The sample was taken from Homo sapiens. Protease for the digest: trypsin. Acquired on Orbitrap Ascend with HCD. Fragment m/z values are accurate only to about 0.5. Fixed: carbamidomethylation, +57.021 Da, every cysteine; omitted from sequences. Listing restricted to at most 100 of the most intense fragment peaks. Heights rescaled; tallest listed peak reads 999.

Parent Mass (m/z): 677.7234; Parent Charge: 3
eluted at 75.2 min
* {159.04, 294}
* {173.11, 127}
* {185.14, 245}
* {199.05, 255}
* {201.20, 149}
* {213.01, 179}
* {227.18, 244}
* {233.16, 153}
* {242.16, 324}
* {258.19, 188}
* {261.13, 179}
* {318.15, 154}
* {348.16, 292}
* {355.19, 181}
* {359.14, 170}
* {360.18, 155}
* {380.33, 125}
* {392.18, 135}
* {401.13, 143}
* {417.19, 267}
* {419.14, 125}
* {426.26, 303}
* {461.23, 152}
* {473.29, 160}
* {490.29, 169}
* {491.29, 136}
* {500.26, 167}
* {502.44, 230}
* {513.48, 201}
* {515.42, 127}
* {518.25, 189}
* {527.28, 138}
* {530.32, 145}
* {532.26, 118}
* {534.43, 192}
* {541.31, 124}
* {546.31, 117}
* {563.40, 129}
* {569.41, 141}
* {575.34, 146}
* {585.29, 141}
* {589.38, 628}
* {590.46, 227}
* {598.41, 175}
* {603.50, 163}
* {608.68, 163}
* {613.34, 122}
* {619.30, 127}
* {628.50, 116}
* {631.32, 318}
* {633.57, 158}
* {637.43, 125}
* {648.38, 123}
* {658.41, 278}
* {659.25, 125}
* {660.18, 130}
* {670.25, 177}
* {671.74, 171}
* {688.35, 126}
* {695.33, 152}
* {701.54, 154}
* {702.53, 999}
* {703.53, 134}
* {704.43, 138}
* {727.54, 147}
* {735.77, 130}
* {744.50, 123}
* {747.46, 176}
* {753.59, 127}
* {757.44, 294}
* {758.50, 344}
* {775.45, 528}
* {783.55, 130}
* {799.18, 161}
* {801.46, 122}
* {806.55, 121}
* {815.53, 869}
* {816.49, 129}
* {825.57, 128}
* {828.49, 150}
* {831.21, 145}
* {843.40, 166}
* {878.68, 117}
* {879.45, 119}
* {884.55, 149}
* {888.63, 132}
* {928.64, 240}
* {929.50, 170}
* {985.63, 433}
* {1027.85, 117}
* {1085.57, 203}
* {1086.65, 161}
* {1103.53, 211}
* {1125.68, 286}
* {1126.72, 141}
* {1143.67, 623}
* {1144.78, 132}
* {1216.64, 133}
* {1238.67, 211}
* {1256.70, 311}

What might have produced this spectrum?
#1 TGVTGPYVLGTGLILYALSK[+8.0142] - 0.99

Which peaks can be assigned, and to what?
b2 159.04; y2 242.16; b3 258.19; y3 355.19; b4 359.14; y4 426.26; b10++ 473.29; y5 589.38; y5 isotope 590.46; a7 648.38; y6 702.53; y6 isotope 703.53; a8 747.46; b8 775.45; y7 815.53; y7 isotope 816.49; y8 928.64; y8 isotope 929.50; y9 985.63; b12-H2O 1085.57; b12 1103.53; y11 1143.67; y11 isotope 1144.78; b13 1216.64; y12 1256.70